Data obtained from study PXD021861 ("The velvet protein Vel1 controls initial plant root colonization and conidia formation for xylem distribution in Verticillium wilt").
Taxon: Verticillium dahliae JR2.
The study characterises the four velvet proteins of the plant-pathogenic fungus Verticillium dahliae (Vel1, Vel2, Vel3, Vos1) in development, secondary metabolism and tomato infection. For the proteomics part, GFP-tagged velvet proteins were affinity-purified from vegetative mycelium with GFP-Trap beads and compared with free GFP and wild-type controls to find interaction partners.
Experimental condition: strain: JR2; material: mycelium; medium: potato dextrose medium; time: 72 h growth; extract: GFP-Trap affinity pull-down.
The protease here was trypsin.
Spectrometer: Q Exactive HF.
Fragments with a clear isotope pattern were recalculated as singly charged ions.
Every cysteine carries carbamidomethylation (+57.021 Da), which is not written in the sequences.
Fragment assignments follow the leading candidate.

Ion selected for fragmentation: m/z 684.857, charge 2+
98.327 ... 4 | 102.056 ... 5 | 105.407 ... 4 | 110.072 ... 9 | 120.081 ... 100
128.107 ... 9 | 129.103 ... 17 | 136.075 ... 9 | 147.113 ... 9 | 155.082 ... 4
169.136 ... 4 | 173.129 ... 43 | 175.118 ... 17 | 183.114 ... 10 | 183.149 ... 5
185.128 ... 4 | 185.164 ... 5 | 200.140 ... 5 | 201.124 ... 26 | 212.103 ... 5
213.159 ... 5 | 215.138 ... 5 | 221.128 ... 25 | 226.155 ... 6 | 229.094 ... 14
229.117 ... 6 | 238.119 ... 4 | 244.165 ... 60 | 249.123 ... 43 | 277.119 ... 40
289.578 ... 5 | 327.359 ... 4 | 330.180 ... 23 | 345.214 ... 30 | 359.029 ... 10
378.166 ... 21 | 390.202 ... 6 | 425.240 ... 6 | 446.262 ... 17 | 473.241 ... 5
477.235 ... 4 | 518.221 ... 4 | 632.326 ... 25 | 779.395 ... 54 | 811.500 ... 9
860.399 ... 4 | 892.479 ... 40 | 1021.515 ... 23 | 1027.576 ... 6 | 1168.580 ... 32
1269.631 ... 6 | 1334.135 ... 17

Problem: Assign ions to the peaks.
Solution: immonium F at 120.081 | y2 at 244.165 | y7 at 779.395 | a2 at 173.129 | internal TF at 249.123 | internal FE at 277.119 | y8 at 892.479 | y10 at 1168.580 | y3 at 345.214 | b2 at 201.124 | internal TF-CO at 221.128 | y6 at 632.326 | b3-H2O at 330.180 | y9 at 1021.515 | internal TFE at 378.166 | y1-H2O at 129.103 | y4 at 446.262 | b2-H2O at 183.114 | y1 at 147.113 | y7++ at 390.202 | y2-H2O at 226.155 | y11 at 1269.631 | immonium E at 102.056 | b4 at 477.235

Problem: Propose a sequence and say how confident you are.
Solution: VTFELFADTTPK
Estimated confidence: 0.99

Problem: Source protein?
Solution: Peptidyl-prolyl cis-trans isomerase (BJF96_g4343, A0AA45AMK3), residues 28 to 39; it is shared, with other genes numbering 1.

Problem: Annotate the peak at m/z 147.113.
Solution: Assignment for m/z 147.113: y1, i.e. the last residue (K), charge 1+.